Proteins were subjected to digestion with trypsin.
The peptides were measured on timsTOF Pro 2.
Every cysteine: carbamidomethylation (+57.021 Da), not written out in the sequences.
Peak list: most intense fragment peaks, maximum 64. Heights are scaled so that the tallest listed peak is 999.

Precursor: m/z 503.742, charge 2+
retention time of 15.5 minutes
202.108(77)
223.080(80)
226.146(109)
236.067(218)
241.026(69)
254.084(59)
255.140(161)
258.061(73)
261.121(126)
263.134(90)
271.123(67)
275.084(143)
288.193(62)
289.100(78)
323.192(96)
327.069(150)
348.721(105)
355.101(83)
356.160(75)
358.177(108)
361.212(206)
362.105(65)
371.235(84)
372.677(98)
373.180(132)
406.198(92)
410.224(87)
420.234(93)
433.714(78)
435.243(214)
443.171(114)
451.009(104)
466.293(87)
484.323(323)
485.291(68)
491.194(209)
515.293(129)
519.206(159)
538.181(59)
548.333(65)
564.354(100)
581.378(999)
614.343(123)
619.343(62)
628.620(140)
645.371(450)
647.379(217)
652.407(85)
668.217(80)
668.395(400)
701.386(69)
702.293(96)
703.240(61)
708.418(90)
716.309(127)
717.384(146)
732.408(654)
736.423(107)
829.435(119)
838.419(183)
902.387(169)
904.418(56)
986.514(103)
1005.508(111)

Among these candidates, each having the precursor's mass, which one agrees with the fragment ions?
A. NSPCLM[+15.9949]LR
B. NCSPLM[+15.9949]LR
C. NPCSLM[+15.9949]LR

B
b and y ions with a match: 2 for A, 6 for B and 2 for C.

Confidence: confident, 98%
Peak identities:
mz,ion
258.061,b2-NH3
275.084,b2
323.192,y5²⁺
435.243,y3
548.333,y4
581.378,y5-CH4SO
645.371,y5
732.408,y6